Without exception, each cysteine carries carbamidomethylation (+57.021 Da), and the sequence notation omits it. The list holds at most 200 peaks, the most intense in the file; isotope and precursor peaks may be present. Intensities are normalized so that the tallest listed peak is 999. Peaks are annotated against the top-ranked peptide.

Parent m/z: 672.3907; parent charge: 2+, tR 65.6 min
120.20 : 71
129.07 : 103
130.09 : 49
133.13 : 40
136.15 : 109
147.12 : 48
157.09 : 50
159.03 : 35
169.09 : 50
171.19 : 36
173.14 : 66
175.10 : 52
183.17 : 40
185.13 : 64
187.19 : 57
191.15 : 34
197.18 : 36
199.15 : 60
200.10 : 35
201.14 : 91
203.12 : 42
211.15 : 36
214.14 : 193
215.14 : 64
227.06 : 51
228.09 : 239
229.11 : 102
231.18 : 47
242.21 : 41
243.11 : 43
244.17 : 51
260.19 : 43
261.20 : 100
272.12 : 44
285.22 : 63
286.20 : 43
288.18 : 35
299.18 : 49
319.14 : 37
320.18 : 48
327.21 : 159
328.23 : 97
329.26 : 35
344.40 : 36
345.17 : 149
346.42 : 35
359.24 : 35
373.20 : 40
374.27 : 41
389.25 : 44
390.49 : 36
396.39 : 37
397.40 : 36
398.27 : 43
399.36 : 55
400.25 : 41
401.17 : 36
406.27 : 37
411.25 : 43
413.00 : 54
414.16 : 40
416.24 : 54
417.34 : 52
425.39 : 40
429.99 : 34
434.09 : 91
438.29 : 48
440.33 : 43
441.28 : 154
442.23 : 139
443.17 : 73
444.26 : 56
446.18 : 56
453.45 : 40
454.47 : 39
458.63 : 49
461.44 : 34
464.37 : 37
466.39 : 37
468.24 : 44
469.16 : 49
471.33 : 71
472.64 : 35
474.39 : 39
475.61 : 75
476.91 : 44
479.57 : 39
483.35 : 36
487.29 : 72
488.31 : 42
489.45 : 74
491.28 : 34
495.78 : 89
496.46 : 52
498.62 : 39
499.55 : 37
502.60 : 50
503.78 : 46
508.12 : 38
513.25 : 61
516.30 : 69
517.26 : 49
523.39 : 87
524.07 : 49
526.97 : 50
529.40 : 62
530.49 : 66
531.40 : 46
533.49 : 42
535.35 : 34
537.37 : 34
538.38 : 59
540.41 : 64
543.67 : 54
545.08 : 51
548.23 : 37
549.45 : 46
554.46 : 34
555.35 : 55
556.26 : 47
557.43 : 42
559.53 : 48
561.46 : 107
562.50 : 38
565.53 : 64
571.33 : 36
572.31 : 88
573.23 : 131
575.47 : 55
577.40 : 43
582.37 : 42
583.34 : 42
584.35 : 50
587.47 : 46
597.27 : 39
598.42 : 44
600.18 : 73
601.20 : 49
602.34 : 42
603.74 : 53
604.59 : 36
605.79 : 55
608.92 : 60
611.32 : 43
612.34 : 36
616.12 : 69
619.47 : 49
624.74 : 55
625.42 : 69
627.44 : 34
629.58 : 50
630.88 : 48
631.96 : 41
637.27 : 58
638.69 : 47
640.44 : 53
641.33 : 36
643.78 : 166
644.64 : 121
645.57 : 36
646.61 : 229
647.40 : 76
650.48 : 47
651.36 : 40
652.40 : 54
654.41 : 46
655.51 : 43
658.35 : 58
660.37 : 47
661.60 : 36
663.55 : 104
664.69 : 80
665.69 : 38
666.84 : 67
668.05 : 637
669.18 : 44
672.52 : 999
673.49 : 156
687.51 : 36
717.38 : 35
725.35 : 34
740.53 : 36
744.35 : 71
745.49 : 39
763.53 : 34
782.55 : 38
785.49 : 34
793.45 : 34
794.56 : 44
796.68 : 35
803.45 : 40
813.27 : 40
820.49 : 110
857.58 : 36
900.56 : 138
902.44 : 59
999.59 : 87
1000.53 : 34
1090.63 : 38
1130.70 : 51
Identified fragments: y1+ +K = 147.12, y2+ +N = 261.20, y3+ +I = 374.27, y4+ +L = 487.29, y8+ = 900.56, y9+ +V = 999.59, y10+ +M = 1130.70, b2+ +[Carbamyl]-AV = 214.14, b3+ +M = 345.17, b7+ = 744.35, b8+ +L = 857.58, y1-H2O+ = 129.07, b3-H2O+ = 327.21, b5-H2O+ = 513.25, a4+ = 416.24, p-H2O++ = 663.55, b7+ 13C = 745.49, y9+ 13C = 1000.53
Top candidate: [Carbamyl]-AVMVSNVLLINK [moderate]
Precursor neutral mass: 1342.767 Da

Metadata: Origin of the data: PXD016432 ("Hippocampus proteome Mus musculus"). Material from Mus musculus was analysed. Protease: trypsin. MS/MS on Orbitrap Fusion ETD, fragmentation by HCD. Fragment masses are of low resolution, good to about 0.5 m/z.